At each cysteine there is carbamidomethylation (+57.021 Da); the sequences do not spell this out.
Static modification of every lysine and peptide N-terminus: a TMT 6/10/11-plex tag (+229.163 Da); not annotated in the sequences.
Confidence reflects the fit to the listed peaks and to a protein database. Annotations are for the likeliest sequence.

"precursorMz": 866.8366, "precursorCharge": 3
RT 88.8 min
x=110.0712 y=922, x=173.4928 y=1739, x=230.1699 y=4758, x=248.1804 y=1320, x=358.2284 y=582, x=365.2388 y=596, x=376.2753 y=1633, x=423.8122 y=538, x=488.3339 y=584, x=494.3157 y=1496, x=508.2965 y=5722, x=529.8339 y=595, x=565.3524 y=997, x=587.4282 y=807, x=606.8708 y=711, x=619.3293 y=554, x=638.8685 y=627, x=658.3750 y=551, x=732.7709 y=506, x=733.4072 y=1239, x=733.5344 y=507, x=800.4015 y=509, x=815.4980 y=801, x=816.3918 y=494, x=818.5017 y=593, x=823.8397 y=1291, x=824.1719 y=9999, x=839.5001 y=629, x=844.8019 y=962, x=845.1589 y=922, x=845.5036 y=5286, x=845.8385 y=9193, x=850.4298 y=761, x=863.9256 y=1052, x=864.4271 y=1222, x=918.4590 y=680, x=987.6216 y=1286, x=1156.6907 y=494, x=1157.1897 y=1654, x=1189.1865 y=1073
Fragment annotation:
- precursor-CH4SO³⁺ iso1, 845.8385
- precursor-CH4SO³⁺, 845.5036
- whole tag, 230.1699
- y1, 376.2753
- b5²⁺, 494.3157
- b5, 987.6216
- b7²⁺, 565.3524
- b1, 587.4282
- b8²⁺, 638.8685
- b6²⁺, 529.8339
- y4²⁺, 488.3339
- y3²⁺, 423.8122
- y2, 733.5344
Possible peptides:
1. KAITDAAM[+15.9949]M[+15.9949]AEELKK (prob. 0.90)
Mass error: -2.5 ppm
Matched intensity: 43%
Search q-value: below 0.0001
Order not fixed by the main ion series: A2-D5, M9-E11

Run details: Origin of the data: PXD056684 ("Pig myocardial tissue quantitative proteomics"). The sample is from Sus scrofa domesticus. Peptides were generated by digestion with trypsin. MS2 spectra: HCD, acquired on Orbitrap Fusion.